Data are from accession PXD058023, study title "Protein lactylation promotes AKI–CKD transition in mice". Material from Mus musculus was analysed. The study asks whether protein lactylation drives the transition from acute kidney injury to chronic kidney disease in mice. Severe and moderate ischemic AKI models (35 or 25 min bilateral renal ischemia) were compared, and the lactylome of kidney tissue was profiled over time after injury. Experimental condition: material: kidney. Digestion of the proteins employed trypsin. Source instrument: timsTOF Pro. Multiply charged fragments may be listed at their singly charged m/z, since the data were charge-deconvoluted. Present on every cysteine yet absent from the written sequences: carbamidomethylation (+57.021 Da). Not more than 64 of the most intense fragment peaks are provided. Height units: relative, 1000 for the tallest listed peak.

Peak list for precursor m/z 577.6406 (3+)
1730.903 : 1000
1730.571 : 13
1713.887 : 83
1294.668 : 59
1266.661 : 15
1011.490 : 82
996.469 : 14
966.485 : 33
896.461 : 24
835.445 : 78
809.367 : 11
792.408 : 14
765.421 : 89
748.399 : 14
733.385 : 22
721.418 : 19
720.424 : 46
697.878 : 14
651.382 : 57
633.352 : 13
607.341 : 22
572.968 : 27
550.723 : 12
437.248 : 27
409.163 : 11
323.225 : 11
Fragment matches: 1730.90 precursor, 765.42 y(5), 1011.49 y(7), 835.45 b(7), 1294.67 b(10), 651.38 y(4), 720.42 b(6), 966.49 b(8), 437.25 y(3), 896.46 y(6), 607.34 b(5), 733.39 y(11)^2, 1266.66 a(10), 748.40 y(5)-NH3
Top hit: HKPMLIDMNK[hydroxyisobutyryl]VYR
Posterior probability: 90%
Alternative assignments: nothing close
Chemical formula: C77H127N21O20S2
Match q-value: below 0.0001
Source protein: Plectin (Plec, Q9QXS1)
Location: 348-360
Neutral mass: 1729.900 Da